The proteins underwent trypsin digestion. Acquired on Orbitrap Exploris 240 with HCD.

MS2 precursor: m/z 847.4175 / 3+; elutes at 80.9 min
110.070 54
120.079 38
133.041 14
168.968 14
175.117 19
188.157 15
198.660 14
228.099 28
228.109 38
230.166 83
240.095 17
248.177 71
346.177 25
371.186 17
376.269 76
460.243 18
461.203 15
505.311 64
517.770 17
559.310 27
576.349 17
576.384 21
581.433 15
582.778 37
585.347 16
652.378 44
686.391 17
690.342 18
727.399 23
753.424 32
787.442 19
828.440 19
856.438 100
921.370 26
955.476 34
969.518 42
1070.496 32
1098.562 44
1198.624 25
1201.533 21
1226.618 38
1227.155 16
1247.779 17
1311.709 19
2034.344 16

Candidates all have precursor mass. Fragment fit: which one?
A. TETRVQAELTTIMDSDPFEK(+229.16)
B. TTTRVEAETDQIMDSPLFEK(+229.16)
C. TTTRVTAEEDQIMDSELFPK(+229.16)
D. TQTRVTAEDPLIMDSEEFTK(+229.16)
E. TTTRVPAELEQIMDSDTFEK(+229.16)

E

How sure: near certain
Labelled peaks: {"immonium F": 120.079, "whole tag": 230.166, "int LEQ": 371.186, "y1": 376.269, "b4": 460.243, "y2": 505.311, "b5": 559.310, "y3": 652.378, "b7": 727.399, "y4": 753.424, "a8": 828.440, "b8": 856.438, "y6": 955.476, "b9": 969.518, "y7": 1070.496, "b10": 1098.562, "a11": 1198.624, "y8": 1201.533, "b11": 1226.618}